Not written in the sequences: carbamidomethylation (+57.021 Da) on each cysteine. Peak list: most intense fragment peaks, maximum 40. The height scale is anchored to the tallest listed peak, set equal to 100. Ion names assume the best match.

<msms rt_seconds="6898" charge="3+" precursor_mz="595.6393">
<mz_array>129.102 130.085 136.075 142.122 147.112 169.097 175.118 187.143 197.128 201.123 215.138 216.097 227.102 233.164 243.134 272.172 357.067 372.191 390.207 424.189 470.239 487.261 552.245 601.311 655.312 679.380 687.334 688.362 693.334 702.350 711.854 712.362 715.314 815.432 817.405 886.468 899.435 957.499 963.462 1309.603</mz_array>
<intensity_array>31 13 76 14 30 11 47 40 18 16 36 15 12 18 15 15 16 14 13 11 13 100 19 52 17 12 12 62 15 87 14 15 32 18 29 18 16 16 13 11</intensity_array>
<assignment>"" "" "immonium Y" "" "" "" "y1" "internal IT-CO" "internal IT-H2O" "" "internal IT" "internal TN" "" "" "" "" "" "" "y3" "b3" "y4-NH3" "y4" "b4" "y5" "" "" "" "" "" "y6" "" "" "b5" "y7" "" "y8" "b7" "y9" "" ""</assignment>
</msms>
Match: YIM(+15.99)QYIAAITNPSQR, 0.99
PTMs: oxidation on M3
Explained intensity: 61%
Bond coverage: 11 of 14
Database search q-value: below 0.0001
Protein: Unconventional myosin-Id (Myo1d, Q5SYD0)
Protein's organism: Mus musculus
Precursor neutral mass: 1783.896 Da
Stretches of unproven order: Y1-M3, S13-Q14

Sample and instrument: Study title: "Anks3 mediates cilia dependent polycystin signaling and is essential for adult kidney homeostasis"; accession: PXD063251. The sample analysed here came from Mus musculus. Sample details: strain: Pkd1 flox/flox; Pax8rtTA; TetOCre; material: primary kidney cell culture; extract: anti-Anks3 immunoprecipitate, 75 kDa gel band. Digestion: trypsin. Spectra from Q Exactive Plus.